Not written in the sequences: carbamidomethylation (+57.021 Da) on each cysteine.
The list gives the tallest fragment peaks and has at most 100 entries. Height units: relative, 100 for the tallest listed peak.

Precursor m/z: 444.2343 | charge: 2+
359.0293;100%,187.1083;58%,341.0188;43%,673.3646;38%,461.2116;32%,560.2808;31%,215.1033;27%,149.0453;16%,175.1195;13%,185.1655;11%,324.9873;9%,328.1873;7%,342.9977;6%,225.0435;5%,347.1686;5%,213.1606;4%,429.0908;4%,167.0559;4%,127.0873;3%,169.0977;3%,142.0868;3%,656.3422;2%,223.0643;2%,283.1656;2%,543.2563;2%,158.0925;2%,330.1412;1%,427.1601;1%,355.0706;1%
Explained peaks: 187.1083 a2; 673.3646 y6; 461.2116 y4; 560.2808 y5; 215.1033 b2; 175.1195 y1; 185.1655 int VL-CO; 328.1873 b3; 347.1686 y3; 213.1606 int VL; 656.3422 y6-NH3; 543.2563 y5-NH3; 158.0925 y1-NH3; 330.1412 y3-NH3
Leading candidate: DVLVNGDR [confident, 99%]
Theoretical neutral mass: 886.4508 Da
Precursor error: +3.6 ppm
Protein match: Myotonin-protein kinase (DMPK, Q09013)
Location: 121-128
Taxon: Homo sapiens
Precursor neutral mass: 886.454 Da
Order taken from the database: D1-V2, G6-D7

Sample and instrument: Sample: Homo sapiens. Proteins were digested with trypsin. MS2 fragmentation method: HCD.